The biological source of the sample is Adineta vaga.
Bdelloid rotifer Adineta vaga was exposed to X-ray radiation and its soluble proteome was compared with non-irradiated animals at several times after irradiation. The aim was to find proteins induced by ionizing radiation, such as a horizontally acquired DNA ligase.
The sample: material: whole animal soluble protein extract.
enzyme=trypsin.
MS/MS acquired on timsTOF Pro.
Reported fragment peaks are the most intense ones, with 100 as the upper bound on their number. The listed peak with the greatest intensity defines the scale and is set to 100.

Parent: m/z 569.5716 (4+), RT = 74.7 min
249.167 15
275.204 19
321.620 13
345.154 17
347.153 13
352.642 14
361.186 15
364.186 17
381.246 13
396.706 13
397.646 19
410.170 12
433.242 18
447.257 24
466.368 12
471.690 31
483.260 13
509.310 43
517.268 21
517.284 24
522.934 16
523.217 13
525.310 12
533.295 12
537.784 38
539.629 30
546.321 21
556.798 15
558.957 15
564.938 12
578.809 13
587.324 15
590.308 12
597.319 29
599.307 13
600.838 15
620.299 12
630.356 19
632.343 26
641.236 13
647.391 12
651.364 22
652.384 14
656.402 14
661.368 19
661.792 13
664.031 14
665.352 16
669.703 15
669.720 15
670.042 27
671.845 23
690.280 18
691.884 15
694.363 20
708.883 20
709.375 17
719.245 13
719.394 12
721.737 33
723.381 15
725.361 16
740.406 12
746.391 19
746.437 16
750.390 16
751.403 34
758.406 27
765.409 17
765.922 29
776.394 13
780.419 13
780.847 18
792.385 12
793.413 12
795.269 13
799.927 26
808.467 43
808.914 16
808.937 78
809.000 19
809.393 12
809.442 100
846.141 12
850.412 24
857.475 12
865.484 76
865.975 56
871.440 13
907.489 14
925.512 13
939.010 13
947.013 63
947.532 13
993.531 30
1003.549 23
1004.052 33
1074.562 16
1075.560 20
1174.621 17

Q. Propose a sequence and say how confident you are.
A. LGVIYLSLDKVHEALDAYKK, probability 99%

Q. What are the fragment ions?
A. y2 = 275.20 | internal YLS = 364.19 | y4 = 509.31 | y9++ = 537.78 | y14+++ = 539.63 | b5 = 546.32 | y10-NH3++ = 578.81 | y10++ = 587.32 | y11++ = 651.36 | b12-NH3++ = 661.37 | y12++ = 708.88 | b7 = 746.44 | y13++ = 765.41 | y14-H2O++ = 799.93 | y7 = 808.47 | y14++ = 808.94 | y14++ iso1 = 809.44 | y15++ = 865.48 | y16++ = 947.01 | y17++ = 1003.55 | y17++ iso1 = 1004.05 | y9 = 1074.56 | y9 iso1 = 1075.56

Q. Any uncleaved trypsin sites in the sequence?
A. 2: after K10 and K19.